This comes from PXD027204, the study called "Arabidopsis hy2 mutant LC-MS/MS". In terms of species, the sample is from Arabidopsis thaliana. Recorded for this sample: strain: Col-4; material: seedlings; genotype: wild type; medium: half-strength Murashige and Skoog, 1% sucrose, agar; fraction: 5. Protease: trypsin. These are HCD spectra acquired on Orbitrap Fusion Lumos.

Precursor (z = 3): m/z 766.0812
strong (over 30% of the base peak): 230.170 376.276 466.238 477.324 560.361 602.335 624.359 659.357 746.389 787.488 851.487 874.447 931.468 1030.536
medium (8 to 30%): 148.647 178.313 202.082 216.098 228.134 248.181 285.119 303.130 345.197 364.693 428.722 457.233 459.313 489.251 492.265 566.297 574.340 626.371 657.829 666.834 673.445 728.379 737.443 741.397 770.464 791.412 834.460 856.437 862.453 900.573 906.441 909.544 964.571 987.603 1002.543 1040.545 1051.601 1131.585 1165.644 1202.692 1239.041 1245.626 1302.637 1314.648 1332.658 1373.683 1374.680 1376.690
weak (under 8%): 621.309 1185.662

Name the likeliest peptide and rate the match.
[TMT6plex]-DSGIGSQGVTNSINLM[Oxidation]TK[TMT6plex]
Posterior probability: 99%
Other contenders: none

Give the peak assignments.
b_8: 931.468
b_9: 1030.536
y_2: 477.324
y_5-CH4SO: 787.488
y_5: 851.487
y_1: 376.276
y_3-CH4SO: 560.361
y_3: 624.359
b_4: 602.335
tag ion: 230.170
b_7: 874.447
b_5: 659.357
b_6: 746.389
y_4: 737.443
a_9: 1002.543
b_10: 1131.585
y_4-CH4SO: 673.445
b_3: 489.251
TNS-H2O internal: 285.119
b_12-H2O: 1314.648
TNS internal: 303.130
b_12: 1332.658
y_6-CH4SO: 900.573
a_4: 574.340
y_6: 964.571
SQ internal: 216.098
IN internal: 228.134
b_6-H2O: 728.379
b_11: 1245.626
y_9-CH4SO: 1202.692
y_7-CH4SO: 987.603
b_7-H2O: 856.437
b_1: 345.197
y_2-H2O: 459.313
y_5-NH3: 834.460
y_7: 1051.601
y_8: 1165.644
NS internal: 202.082

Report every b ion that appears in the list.
b1, b3, b4, b5, b6, b7, b8, b9, b10, b11 and b12.

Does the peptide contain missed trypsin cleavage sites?
No missed cleavages.

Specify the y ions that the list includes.
y1, y2, y3, y4, y5, y6, y7 and y8.

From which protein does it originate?
NADP-dependent glyceraldehyde-3-phosphate dehydrogenase (ALDH11A3, Q1WIQ6), residues 463 to 480; the same sequence is also encoded elsewhere (other genes: 2).